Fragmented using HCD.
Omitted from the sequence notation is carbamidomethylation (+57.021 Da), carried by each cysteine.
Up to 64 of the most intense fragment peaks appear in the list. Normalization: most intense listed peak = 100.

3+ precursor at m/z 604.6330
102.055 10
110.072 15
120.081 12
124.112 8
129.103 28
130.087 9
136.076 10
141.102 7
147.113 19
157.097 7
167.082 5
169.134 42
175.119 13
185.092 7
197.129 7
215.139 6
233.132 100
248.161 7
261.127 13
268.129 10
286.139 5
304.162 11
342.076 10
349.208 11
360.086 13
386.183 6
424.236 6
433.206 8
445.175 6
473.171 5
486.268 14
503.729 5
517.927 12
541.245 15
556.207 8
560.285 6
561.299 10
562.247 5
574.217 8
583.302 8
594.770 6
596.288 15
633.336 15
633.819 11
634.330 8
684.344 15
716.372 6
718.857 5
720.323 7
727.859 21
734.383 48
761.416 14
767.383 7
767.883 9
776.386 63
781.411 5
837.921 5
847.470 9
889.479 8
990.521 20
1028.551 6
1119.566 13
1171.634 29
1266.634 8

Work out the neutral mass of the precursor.
1810.877 Da, the result of (m/z minus 1.00728) times 3.

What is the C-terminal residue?
It is arginine (R).

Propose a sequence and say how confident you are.
* M[Oxidation]LPSTFETQSLKEER, probability 99%

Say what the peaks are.
a2 233.132
y13++ 776.386
y12++ 727.859
y8 990.521
y11++ 684.344
y6 761.416
y1 175.119
b2 261.127
y9 1119.566
imm F 120.081
y13+++ 517.927
y10++ 633.819
y2 304.162
int. PST-H2O 268.129
imm E 102.055
y4 561.299
y13-H2O++ 13C 767.883
y7 889.479
y3 433.206
precursor-CH4SO+++ 583.302
y10 1266.634
int. PS 185.092
int. PS-CO 157.097
y13-H2O++ 767.383
b2-CH4SO 197.129
y9++ 560.285
y12-H2O++ 718.857
int. PST 286.139
int. PS-H2O 167.082
int. PSTFE 562.247